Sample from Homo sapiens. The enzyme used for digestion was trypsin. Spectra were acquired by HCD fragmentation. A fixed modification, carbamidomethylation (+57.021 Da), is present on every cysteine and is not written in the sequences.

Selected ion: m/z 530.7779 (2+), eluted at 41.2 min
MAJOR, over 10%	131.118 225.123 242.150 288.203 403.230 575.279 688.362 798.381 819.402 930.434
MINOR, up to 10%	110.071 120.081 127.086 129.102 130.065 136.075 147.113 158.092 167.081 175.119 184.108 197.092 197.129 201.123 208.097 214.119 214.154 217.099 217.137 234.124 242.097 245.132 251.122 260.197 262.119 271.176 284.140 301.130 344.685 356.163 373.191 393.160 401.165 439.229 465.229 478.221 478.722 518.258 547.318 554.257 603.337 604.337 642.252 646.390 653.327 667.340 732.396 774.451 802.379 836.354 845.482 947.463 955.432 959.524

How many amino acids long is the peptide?
The peptide has 9 residues.

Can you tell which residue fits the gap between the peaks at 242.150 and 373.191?
The gap equals 131.041 and corresponds to methionine (M), which has a residue mass of 131.040.

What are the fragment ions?
175.12 [y1], 288.20 [y2], 403.23 [y3], 518.26 [y4], 575.28 [y5], 688.36 [y6], 344.69 [y6^2], 819.40 [y7], 947.46 [y8], 242.15 [b2], 373.19 [b3], 158.09 [y1-NH3], 271.18 [y2-NH3], 251.12 [y4-NH3^2], 802.38 [y7-NH3], 930.43 [y8-NH3], 465.23 [y8-H2O^2], 225.12 [b2-NH3], 356.16 [b3-NH3], 214.15 [a2], 217.14 [ML-CO internal], 245.13 [ML internal], 401.17 [LGDD internal]

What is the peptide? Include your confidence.
* LQMLGDDLR [99%]

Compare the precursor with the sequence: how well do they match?
Taking 530.7764 as the calculated m/z, the error equals +2.8 ppm.

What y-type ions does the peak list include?
y1, y2, y3, y4, y5, y6, y7 and y8.

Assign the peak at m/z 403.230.
m/z 403.230 is y3: the last 3 residues (DLR), charge 1+.